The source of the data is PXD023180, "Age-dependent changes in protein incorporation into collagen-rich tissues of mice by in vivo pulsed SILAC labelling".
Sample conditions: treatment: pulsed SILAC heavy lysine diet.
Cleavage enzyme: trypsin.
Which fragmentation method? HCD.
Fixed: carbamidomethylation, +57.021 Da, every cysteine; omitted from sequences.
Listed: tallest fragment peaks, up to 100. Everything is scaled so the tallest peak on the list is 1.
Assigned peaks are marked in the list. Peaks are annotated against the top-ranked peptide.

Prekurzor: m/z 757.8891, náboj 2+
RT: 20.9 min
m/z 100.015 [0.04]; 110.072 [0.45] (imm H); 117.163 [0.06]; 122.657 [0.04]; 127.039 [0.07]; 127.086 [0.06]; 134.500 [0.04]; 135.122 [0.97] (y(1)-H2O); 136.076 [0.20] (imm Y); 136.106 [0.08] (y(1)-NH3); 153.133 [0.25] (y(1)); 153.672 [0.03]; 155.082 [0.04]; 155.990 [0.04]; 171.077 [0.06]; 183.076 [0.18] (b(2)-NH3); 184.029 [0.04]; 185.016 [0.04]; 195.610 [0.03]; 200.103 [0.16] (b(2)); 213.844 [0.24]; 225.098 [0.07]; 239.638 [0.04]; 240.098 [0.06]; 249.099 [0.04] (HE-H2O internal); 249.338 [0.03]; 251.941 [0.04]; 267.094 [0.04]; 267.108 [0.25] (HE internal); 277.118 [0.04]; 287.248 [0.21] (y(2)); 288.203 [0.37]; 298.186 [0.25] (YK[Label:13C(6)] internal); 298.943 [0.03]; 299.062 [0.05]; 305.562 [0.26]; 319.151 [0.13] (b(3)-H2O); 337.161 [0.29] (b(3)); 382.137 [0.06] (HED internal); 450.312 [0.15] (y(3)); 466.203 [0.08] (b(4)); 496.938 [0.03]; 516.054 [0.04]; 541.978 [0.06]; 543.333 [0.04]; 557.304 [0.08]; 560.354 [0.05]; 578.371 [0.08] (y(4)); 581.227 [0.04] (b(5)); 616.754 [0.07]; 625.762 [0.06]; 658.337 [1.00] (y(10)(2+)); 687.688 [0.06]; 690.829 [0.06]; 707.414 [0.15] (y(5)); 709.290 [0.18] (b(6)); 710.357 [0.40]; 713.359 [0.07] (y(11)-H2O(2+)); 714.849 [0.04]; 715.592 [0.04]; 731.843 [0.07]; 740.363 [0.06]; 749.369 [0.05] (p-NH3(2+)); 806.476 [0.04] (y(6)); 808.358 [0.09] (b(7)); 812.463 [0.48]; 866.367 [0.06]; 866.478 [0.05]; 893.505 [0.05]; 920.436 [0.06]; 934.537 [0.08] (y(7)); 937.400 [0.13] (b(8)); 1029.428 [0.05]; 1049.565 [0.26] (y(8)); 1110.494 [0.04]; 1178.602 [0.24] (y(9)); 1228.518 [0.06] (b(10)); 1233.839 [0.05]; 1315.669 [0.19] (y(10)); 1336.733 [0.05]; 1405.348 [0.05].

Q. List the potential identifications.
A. AQHEDQVEQYK[Label:13C(6)]K[Label:13C(6)], 99%